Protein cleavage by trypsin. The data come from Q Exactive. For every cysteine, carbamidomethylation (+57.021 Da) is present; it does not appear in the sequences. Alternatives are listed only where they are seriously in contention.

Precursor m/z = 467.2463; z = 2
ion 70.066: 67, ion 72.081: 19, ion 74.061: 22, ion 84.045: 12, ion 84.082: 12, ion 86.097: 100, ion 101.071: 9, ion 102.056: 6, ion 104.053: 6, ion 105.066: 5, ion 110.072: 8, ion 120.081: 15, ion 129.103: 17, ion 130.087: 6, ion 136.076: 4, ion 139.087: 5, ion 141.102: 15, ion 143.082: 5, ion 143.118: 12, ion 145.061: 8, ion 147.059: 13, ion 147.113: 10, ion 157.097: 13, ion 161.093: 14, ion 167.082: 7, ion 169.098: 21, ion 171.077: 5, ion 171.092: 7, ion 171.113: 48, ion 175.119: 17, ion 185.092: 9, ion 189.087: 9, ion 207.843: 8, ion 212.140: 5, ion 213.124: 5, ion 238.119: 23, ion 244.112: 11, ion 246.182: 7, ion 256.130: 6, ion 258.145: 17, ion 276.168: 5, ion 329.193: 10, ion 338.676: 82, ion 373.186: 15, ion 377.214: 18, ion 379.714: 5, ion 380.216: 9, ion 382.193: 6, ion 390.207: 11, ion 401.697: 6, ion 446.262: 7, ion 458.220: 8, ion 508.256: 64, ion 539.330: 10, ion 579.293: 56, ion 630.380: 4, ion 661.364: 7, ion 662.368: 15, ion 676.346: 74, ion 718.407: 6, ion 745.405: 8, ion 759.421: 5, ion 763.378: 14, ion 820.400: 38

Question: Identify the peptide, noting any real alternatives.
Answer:
  LGSPAMTTR | very strong, 99%

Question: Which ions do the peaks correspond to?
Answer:
ion	m/z
imm(P)	70.07
imm(T)	74.06
imm(L/I)	86.10
imm(M)	104.05
int. PA-CO	141.10
a(2)	143.12
int. GS	145.06
int. SP-CO	157.10
int. SP-H2O	167.08
int. PA	169.10
b(2)	171.11
y(1)	175.12
int. SP	185.09
int. SPA-H2O	238.12
int. SPA	256.13
b(3)	258.15
y(2)	276.17
y(6)++	338.68
y(7)-H2O++	373.19
y(3)	377.21
y(7)++	382.19
y(8)-H2O++	401.70
y(4)	508.26
y(5)	579.29
y(6)	676.35
y(7)	763.38
y(8)	820.40

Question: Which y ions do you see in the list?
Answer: y1, y2, y3, y4, y5, y6, y7 and y8.

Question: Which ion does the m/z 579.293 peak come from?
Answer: At m/z 579.293: y(5), corresponding to the last 5 residues (AMTTR), charge 1+.